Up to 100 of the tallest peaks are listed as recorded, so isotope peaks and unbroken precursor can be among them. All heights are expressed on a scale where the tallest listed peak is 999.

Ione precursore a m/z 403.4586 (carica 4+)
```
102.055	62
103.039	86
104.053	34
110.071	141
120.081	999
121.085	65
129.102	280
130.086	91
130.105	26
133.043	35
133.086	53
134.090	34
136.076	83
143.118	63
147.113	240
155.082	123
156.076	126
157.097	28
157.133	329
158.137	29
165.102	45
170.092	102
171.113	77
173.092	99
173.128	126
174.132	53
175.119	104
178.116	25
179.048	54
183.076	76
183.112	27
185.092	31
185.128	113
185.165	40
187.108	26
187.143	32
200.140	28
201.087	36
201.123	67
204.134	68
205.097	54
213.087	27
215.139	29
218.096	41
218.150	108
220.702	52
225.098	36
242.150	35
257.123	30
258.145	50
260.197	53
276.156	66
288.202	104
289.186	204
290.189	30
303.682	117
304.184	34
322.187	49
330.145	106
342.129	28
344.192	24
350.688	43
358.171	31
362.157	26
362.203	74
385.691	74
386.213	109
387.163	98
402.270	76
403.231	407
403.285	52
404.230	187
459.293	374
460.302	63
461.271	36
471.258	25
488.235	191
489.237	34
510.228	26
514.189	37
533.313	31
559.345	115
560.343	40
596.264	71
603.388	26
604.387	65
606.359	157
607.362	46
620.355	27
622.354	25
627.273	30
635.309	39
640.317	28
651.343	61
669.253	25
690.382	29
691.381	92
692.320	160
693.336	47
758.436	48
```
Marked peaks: 147.113 = y1 | 204.134 = y2 | 362.203 = y4 | 461.271 = y5 | 758.436 = y8 | 640.317 = y12^2 | 185.128 = b2 | 129.102 = y1-18 | 130.086 = y1-17 | 187.108 = y2-17 | 344.192 = y4-18 | 173.092 = y4-17^2 | 322.187 = y7-18^2 | 510.228 = b9-18^2 | 157.133 = a2 | 258.145 = internal VGT | 362.157 = internal SHH | 110.071 = imm(H) | 120.081 = imm(F) | 133.043 = imm(C(cam)) | 121.085 = imm(F) M+1 | 130.105 = y1-18 M+1 | 158.137 = a2 M+1
Rank 1: AIFC(cam)SHHPSIVGTGK
ID confidence: 99%
Error: +1.1 ppm
Explained intensity: 34%
Cleavages seen: 7 of 14
Measured neutral mass: 1609.805 Da
Order not shown by the fragments: A1-I2, C4-H7, P8-I10, G12-T13

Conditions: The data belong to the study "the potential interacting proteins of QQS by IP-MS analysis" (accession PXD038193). This one is from Arabidopsis thaliana. Sample conditions: material: anthers; time: flower stage 12-15; genotype: wild type; extract: anti-FLAG immunoprecipitation. The proteins were cleaved with trypsin. Measured on LTQ (HCD).